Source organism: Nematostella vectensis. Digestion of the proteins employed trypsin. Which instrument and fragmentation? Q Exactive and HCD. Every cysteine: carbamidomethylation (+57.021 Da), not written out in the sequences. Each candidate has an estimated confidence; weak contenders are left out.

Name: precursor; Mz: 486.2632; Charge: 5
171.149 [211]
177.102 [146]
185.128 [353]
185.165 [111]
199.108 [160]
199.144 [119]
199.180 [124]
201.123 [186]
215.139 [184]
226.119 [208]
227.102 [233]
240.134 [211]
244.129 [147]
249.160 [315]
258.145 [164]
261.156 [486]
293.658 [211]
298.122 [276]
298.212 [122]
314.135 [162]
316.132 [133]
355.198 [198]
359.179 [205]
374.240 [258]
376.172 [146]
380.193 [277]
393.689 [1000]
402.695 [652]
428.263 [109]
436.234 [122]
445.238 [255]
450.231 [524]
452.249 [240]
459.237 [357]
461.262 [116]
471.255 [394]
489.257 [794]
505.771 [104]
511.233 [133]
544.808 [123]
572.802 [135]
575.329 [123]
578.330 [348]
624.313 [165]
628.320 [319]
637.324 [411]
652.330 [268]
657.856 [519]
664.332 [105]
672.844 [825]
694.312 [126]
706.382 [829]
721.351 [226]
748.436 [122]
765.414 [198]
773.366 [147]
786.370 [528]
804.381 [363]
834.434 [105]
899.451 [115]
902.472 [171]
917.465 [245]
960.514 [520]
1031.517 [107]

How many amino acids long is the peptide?
22 residues.

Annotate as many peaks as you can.
b7-H2O++ = 393.689, y13++ = 706.382, b4+ = 489.257, b7++ = 402.695, b7-H2O+ = 786.370, b8-H2O++ = 450.231, y9+ = 960.514, y12++ = 657.856, y2+ = 261.156, y13+++ = 471.255, b7+ = 804.381, b8++ = 459.237, y5+ = 578.330, int. PMS-H2O = 298.122, y3+ = 374.240, b8+ = 917.465, int. PPEK = 452.249, int. PE = 227.102, b5++ = 293.658, int. EK-H2O = 240.134, b6++ = 359.179, int. PEK = 355.198, int. SI = 201.123, int. EK = 258.145, int. PE-CO = 199.108, y2-NH3+ = 244.129, b3+ = 376.172, int. PMS = 316.132, y10++ = 544.808, y7+ = 748.436, a4+ = 461.262, b8-H2O+ = 899.451, int. PPEKPD = 664.332

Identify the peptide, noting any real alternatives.
HTHIPMSIVPPEKPDGLGFINK
Probability correct: 99%